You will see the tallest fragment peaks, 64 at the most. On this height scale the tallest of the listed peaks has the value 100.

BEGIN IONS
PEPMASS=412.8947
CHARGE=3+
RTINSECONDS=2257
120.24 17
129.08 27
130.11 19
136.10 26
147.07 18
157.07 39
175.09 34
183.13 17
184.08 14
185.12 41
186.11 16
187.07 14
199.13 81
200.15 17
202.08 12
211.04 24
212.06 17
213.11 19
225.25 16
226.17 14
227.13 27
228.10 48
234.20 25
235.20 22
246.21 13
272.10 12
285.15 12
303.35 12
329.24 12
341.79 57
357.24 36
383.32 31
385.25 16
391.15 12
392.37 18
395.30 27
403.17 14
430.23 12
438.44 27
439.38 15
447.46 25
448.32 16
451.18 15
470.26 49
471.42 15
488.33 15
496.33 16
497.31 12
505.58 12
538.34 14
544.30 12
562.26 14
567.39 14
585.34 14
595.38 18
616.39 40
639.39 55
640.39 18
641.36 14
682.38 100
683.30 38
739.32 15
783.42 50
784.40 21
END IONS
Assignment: LIVQTPDSHAR (prob. 99%)
Formula: C53H89N17O17; Precursor mass error: +0.0 ppm; Explained intensity: 43%; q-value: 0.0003; Order taken from the database: V3-Q4
Peak annotations: 157.07 [y1-H2O]; 175.09 [y1]; 199.13 [a2]; 227.13 [b2]; 228.10 [y6³⁺ or y2-H2O]; 246.21 [y2]; 341.79 [y6²⁺]; 383.32 [y3]; 392.37 [y7²⁺]; 470.26 [y4]; 471.42 [y4+i]; 496.33 [b9²⁺]; 562.26 [y10²⁺]; 585.34 [y5]; 682.38 [y6]; 683.30 [y6+i]; 783.42 [y7]; 784.40 [y7+i]

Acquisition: enzyme=trypsin. Fragmentation by HCD; spectra measured on Orbitrap Fusion. Fragment tolerance: 0.5 m/z.